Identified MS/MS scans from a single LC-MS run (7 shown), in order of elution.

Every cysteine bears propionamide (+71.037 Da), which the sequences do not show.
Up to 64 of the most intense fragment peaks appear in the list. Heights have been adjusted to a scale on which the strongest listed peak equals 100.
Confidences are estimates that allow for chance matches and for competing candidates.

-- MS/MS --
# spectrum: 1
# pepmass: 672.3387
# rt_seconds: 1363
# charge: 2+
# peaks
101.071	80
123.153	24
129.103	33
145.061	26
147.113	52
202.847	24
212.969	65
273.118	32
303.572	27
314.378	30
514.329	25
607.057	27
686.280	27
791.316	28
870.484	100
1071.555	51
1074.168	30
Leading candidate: SGQSNPTFHLQK
Match confidence: strong, 90%
Other candidates: nothing close
What each peak is:
imm(Q)	101.071
y1-H2O	129.103
b2	145.061
y1	147.113
b3	273.118
y7	870.484
y9	1071.555

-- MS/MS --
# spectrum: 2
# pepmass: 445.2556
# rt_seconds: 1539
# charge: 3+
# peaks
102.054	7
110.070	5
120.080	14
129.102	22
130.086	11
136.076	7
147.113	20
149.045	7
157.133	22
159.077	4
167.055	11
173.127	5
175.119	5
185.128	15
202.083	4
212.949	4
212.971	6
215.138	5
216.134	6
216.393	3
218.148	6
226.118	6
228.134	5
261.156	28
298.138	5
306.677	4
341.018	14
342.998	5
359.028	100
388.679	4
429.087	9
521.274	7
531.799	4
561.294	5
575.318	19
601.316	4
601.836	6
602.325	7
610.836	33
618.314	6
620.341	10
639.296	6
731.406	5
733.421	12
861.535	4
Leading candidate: IASNSKIVTAMAK
Match confidence: very strong, 99%
Other candidates: nothing close
What each peak is:
y1-H2O	129.102
y1-NH3	130.086
y1	147.113
a2	157.133
b2	185.128
y2	218.148
y5	521.274
y10(2+)	531.799
y11(2+)	575.318
y12-H2O(2+)	601.836
y6-H2O	602.325
y12(2+)	610.836
y6	620.341
y7	733.421

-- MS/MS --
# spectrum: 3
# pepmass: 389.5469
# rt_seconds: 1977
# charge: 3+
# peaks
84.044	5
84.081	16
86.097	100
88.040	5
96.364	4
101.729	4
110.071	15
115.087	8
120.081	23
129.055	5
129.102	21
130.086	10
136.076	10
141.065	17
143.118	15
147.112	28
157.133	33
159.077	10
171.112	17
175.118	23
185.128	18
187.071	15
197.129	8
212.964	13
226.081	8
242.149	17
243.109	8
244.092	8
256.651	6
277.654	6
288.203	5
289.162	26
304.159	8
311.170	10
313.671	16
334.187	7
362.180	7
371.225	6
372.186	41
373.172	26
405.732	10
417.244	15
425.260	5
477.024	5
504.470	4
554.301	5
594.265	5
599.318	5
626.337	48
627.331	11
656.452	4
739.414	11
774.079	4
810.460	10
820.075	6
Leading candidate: ADGLALGGSHLR
Match confidence: very strong, 99%
Other candidates: nothing close
What each peak is:
imm(L/I)	86.097
imm(D)	88.040
imm(H)	110.071
a2	159.077
y1	175.118
b2	187.071
b3-H2O	226.081
internal GLA	242.149
b3	244.092
y4(2+)	256.651
y2	288.203
y6(2+)	313.671
y8(2+)	405.732
y3	425.260
y6	626.337
y7	739.414
y8	810.460

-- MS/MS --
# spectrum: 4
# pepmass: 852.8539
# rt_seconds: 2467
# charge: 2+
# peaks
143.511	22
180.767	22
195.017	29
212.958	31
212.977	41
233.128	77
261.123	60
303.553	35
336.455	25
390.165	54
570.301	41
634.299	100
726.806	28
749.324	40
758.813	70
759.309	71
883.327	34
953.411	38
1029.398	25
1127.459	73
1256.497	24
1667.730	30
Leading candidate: TSPYECGFDPM[+15.9949]GSAR
Match confidence: strong, 90%
Other candidates: nothing close
What each peak is:
internal PYE	390.165
y6-CH4SO	570.301
y6	634.299
y7	749.324
y13(2+)	758.813
y13(2+) M+1	759.309
y9	953.411
y10	1127.459
y11	1256.497

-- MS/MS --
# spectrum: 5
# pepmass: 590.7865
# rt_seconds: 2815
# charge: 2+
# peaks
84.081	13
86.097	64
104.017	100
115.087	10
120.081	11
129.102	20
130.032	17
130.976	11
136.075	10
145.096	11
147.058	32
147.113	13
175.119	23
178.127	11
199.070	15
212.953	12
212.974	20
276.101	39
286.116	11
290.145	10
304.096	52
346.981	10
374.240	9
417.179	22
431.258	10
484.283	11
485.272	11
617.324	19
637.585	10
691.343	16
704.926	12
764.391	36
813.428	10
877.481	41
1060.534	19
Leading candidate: CELFDQNLK
Match confidence: very strong, 99%
Other candidates: nothing close
What each peak is:
imm(K-NH3)	84.081
imm(L/I)	86.097
imm(F)	120.081
y1-H2O	129.102
a1	147.058
y1	147.113
a2	276.101
b2	304.096
y3	374.240
b3	417.179
y4-NH3	485.272
y5	617.324
y6	764.391
y7	877.481

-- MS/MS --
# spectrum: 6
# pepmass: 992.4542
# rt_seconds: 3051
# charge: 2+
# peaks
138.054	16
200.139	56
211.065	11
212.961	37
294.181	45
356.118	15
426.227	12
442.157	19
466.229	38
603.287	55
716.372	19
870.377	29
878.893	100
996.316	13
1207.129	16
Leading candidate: NLPDNDNEENLIHGDFK
Match confidence: strong, 90%
Other candidates: nothing close
What each peak is:
a2	200.139
y2	294.181
internal PDND	442.157
y4	466.229
y5	603.287
y6	716.372
y15-NH3(2+)	870.377
y15(2+)	878.893

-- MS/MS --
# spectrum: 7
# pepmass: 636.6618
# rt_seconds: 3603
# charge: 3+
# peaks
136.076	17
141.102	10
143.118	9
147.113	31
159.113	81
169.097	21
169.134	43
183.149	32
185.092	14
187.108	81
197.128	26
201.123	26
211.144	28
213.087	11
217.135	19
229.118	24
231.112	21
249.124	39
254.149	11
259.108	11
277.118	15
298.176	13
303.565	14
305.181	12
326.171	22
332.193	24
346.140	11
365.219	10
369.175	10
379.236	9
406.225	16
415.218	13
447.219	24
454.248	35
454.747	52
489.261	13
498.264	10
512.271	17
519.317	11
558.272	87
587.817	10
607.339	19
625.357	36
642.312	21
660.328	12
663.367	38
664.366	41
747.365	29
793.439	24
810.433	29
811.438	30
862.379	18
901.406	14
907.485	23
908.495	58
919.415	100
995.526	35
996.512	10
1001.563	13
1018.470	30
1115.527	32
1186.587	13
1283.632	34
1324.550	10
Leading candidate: SVIDPIPAPVGDSNVDGGAK
Match confidence: very strong, 99%
Other candidates: nothing close
What each peak is:
y1	147.113
a2	159.113
b2-H2O	169.097
internal PV-CO	169.134
internal PI-CO	183.149
internal DP-CO	185.092
b2	187.108
internal PV	197.128
y2-NH3	201.123
internal PI	211.144
internal DP	213.087
internal ID	229.118
internal PVG	254.149
internal IDP	326.171
y4	332.193
internal PAPV	365.219
internal PVGD	369.175
internal PIPA	379.236
b4	415.218
y5	447.219
b5	512.271
y12(2+)	558.272
b6-H2O	607.339
b6	625.357
y14(2+)	642.312
y7	660.328
y8	747.365
b8	793.439
y9	862.379
y10-H2O	901.406
y10	919.415
y11	1018.470
y12	1115.527
y13	1186.587
y14	1283.632
Likely also present: EFSPFGSITSAK [z=2] - b2 277.118, y3 305.181, y5 519.317, y7 663.367, y8 810.433, y9 907.485

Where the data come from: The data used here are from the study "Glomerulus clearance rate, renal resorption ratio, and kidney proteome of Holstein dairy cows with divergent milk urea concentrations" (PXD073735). Organism(s): Bos taurus. Experimental condition: strain: German Holstein; material: kidney cortex and medulla; medium: total mixed ration, 15% crude protein. Protein digestion was performed with trypsin. Mass spectrometer used: Q Exactive HF.